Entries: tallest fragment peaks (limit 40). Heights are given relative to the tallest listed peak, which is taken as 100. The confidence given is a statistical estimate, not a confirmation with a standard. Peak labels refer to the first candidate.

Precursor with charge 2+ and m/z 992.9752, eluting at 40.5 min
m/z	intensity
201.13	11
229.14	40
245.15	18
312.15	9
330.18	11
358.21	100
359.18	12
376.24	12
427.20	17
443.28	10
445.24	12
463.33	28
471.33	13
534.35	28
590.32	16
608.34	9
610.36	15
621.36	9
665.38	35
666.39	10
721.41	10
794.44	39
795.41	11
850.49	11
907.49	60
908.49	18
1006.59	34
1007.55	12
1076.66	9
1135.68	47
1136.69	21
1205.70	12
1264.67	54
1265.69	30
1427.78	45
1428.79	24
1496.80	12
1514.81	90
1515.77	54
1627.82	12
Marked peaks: 358.21 b3, 1514.81 y14, 907.49 y9, 1515.77 y14 M+1, 1264.67 y12, 1135.68 y11, 1427.78 y13, 229.14 b2, 794.44 y8, 665.38 y7, 1006.59 y10, 1265.69 y12 M+1, 463.33 y5, 534.35 y6, 1428.79 y13 M+1, 1136.69 y11 M+1, 908.49 y9 M+1, 471.33 b4, 1627.82 y15, 1007.55 y10 M+1, 376.24 y4, 445.24 y5-H2O or y9-H2O^2+, 1496.80 y14-H2O, 359.18 b3 M+1, 850.49 b7, 201.13 a2 or y2-NH3, 795.41 y8 M+1, 330.18 a3, 443.28 a4, 666.39 y7 M+1, 721.41 b6
Rank 1: IDEISYEEVLEMASTGAK (99%)
Mods: none
Elemental formula: C85H137N19O33S
Explained intensity: 89%
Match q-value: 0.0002
Precursor neutral mass: 1983.936 Da
Residues whose order the peaks leave open: I1-D2, T15-K18

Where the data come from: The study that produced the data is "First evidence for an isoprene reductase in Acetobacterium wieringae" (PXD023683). Sample details: organism: enrichment culture (Acetobacterium wieringae and Comamonas sp.); material: cells; medium: H2/bicarbonate minimal medium; treatment: no isoprene; time: 10 days. Digestion protease: trypsin. Fragmentation by HCD; spectra measured on Orbitrap Fusion Lumos. The fragment scans are low resolution (about ±0.5 m/z).